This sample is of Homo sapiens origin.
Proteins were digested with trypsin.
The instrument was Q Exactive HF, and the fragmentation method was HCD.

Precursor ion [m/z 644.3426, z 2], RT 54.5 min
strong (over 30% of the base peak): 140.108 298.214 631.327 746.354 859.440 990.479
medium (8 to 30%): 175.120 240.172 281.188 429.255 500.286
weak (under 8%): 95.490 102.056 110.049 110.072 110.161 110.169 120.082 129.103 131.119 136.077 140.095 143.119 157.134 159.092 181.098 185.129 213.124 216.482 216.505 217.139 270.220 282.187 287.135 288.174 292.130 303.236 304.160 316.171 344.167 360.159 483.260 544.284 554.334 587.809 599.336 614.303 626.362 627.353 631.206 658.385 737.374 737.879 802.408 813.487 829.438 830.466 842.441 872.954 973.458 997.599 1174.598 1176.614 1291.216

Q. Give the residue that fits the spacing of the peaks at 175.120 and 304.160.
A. A residue mass of 129.043, that of glutamate (E), matches the observed gap of 129.040.

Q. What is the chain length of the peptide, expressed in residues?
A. The peptide has 10 residues.

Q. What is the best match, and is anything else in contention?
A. IK[Propionyl]MIDMPVER [good]

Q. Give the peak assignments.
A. 102.056 imm E; 175.120 y1; 270.220 a2; 281.188 b2-NH3; 287.135 y2-NH3; 298.214 b2; 304.160 y2; 316.171 y5^2+; 360.159 internal-MID; 429.255 b3; 483.260 y4-NH3; 500.286 y4; 544.284 internal-K[Propionyl]MID; 587.809 y9^2+; 614.303 y5-NH3; 631.327 y5; 746.354 y6; 859.440 y7; 973.458 y8-NH3; 990.479 y8; 1174.598 y9